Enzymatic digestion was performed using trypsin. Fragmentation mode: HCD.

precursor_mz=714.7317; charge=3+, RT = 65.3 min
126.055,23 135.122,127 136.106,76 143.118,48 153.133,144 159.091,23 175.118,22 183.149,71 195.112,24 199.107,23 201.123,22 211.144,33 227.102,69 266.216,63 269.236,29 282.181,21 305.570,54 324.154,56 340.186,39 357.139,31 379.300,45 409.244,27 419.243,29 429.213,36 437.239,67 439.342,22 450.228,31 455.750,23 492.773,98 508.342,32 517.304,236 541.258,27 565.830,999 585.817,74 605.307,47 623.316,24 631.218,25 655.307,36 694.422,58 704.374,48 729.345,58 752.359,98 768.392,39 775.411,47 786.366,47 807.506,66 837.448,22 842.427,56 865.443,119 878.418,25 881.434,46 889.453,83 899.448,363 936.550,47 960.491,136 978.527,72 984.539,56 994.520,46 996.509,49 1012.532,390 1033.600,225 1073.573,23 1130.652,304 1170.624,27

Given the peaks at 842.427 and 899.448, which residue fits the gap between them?
The spacing of 57.021 matches glycine (G), whose residue mass is 57.021.

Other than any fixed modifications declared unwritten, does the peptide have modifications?
Yes, the peptide carries a heavy SILAC label on K1, a heavy SILAC label on K2 and a heavy SILAC label on K18.

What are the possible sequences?
K[+6.0201]K[+6.0201]DDDDLGIPPEIWELLK[+6.0201] - 0.99

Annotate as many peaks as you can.
153.133 is y1, 266.216 is y2, 379.300 is y3, 508.342 is y4, 694.422 is y5, 807.506 is y6, 936.550 is y7, 1033.600 is y8, 517.304 is y8++, 1130.652 is y9, 565.830 is y9++, 269.236 is b2, 135.122 is b2++, 729.345 is b6, 842.427 is b7, 899.448 is b8, 450.228 is b8++, 1012.532 is b9, 136.106 is y1-NH3, 881.434 is b8-H2O, 994.520 is b9-H2O, 984.539 is a9, 183.149 is internal IP-CO, 195.112 is internal PP, 199.107 is internal PE-CO, 211.144 is internal IP, 227.102 is internal PE, 324.154 is internal PPE, 340.186 is internal PEI, 429.213 is internal EIW, 437.239 is internal IPPE, 623.316 is internal PPEIW, 655.307 is internal PEIWE, 752.359 is internal PPEIWE, 768.392 is internal PEIWEL, 159.091 is imm(W)

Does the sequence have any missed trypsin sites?
There are none.

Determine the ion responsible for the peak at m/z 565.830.
The m/z 565.830 peak is y9++, meaning the last 9 residues (PPEIWELLK), charge 2+.

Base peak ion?
m/z 565.830 corresponds to y9++, i.e. the last 9 residues (PPEIWELLK), charge 2+.